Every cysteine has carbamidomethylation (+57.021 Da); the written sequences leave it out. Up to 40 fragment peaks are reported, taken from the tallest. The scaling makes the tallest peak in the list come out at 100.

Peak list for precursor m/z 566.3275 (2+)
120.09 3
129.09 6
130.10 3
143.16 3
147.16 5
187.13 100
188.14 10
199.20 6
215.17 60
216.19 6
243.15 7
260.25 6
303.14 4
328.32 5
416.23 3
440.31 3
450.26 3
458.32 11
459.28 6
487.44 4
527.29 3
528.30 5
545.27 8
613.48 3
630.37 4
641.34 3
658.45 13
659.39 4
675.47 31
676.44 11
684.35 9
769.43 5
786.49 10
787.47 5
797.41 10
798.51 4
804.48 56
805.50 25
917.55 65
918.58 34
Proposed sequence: TLIEGMNILK (99%)
Mods: none; Monoisotopic mass: 1130.6369 Da; Precursor error: +3.1 ppm; Share of listed intensity explained: 79%; Protein: Aminotransferase (Nmar_0546, A9A229); Order not fixed by the main ion series: T1-L2, G5-M6, N7-I8
Ion assignments:
y1 +K 147.16
y2 +L 260.25
y4 +NI 487.44
y6 +GM 675.47
y7 +E 804.48
y8 +I 917.55
b2 +TL 215.17
b3 +I 328.32
y1-18 129.09
y2-17 243.15
y6-17 658.45
y7-18 786.49
b4-17 440.31
a2 187.13
y6-17 M+1 659.39
y6 M+1 676.44
y7 M+1 805.50
y8 M+1 918.58

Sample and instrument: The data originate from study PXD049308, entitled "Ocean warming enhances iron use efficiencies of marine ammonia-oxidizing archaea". Species of origin: Nitrosopumilus maritimus SCM1. Proteolysis was carried out with trypsin. Mass spectrometer used: Orbitrap Fusion. Fragment tolerance: 0.5 m/z.